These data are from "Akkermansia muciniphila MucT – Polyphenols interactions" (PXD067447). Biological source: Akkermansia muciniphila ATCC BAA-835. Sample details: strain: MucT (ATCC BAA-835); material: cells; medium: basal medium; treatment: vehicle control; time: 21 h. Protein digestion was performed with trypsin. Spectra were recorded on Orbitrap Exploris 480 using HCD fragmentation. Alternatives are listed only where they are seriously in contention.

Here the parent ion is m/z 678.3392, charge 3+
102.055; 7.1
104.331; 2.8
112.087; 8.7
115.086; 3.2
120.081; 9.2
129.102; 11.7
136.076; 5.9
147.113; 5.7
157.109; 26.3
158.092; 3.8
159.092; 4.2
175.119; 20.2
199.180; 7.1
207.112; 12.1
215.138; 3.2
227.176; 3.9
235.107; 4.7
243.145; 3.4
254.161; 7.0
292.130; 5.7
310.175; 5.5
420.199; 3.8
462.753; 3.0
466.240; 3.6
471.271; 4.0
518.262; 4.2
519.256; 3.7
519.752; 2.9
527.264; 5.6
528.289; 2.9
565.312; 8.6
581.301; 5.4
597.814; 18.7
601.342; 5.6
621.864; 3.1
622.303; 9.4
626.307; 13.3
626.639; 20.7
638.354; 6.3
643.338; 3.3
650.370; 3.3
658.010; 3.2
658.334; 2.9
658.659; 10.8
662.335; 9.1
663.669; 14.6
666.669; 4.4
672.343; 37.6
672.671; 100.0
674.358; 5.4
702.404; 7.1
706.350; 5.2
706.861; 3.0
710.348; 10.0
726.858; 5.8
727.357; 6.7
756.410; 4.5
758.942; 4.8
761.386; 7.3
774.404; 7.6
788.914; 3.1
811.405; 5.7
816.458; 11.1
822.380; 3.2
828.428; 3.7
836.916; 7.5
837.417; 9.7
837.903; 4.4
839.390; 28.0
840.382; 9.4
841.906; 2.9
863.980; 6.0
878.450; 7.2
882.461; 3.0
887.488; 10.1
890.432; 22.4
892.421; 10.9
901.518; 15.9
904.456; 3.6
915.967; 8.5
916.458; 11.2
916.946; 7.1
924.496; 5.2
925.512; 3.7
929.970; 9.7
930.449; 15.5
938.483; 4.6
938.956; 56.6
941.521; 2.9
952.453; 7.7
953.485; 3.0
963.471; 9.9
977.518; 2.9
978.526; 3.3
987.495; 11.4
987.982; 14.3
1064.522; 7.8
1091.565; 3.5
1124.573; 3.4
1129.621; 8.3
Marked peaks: 102.055 [immonium E]; 112.087 [immonium R-NH3]; 120.081 [immonium F]; 157.109 [y1-H2O]; 158.092 [y1-NH3]; 159.092 [immonium W]; 175.119 [y1]; 215.138 [internal-LT]; 254.161 [b2]; 420.199 [b7^2+]; 518.262 [b9-H2O^2+]; 527.264 [b9^2+]; 581.301 [b5]; 597.814 [y9^2+]; 622.303 [y4]; 626.307 [y15^3+]; 626.639 [y15^3+ 13C]; 662.335 [y10^2+]; 672.343 [prec-H2O^3+]; 672.671 [prec-NH3^3+]; 706.350 [b12^2+]; 710.348 [b6]; 726.858 [y11^2+]; 727.357 [y11^2+ 13C]; 761.386 [y5-NH3]; 836.916 [b14^2+]; 837.417 [b14^2+ 13C]; 839.390 [b7]; 841.906 [y13^2+]; 890.432 [y14^2+]; 892.421 [y6-NH3]; 930.449 [y15-NH3^2+]; 938.956 [y15^2+]; 963.471 [y7-NH3]; 1064.522 [y8-NH3]; 1124.573 [b10]
Match: RPPTEEELTAMRFNWR [confident]
Precursor mass error: +0.4 ppm
Explained intensity: 58%
Bonds covered: 11 of 15
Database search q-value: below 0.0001
Protein match: Bifunctional purine biosynthesis protein PurH (purH, B2URE6)
Species: Akkermansia muciniphila
Precursor neutral mass: 2031.996 Da
Stretches of unproven order: T4-E5, L8-T9, M11-R12, F13-N14